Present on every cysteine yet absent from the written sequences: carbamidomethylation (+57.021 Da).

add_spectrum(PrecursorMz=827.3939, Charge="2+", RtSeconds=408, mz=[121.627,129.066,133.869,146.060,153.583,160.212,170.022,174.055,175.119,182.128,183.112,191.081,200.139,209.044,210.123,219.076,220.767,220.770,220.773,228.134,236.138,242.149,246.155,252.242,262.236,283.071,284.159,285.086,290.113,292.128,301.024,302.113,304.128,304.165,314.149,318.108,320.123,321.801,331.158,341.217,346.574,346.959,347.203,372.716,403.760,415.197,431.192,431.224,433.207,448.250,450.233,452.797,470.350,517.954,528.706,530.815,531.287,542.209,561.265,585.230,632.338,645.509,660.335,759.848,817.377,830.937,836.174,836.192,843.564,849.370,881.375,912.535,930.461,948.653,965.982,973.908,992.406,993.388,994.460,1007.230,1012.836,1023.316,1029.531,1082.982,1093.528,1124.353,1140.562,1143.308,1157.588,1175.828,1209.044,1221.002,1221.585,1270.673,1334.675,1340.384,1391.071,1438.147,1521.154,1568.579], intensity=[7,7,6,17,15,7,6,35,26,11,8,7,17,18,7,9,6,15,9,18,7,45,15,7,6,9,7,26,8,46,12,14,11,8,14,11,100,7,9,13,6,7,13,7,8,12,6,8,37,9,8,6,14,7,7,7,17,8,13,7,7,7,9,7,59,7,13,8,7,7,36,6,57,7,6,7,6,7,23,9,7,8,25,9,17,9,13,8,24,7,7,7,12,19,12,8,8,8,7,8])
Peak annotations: y1 175.119 | y2 246.155 | a2 292.128 | b2-H2O 302.113 | b2 320.123 | int. IQV 341.217 | y3 347.203 | b3-H2O 415.197 | y4-NH3 431.224 | b3 433.207 | y4 448.250 | y5-CH4SO 531.287 | b4 561.265 | a5 632.338 | b5 660.335 | y8-CH4SO 817.377 | y8 881.375 | y9-CH4SO 930.461 | y9 994.460 | y10-CH4SO 1029.531 | y10 1093.528 | y11-CH4SO 1157.588 | y11 1221.585 | y12-CH4SO 1270.673 | y12 1334.675
Proposed sequence: TW[Dioxidation]IQVIGNDM[Oxidation]TTAR, probable
Modified residues: dioxidation on W2 and oxidation on M10
Formula: C69H112N20O25S
Matched intensity: 46%
Cleavages seen: 9 of 13
Residues whose order the peaks leave open: T1-W2, G7-M10

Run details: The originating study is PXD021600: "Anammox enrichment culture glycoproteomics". Species in the dataset: Candidatus Kuenenia stuttgartensis and Candidatus Brocadia sapporoensis. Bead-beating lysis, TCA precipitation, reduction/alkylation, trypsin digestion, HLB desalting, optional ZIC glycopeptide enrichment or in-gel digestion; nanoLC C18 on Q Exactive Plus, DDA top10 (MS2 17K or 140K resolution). Sample conditions: material: enrichment culture biomass. Proteolytic enzyme: trypsin. Fragmentation was done with HCD.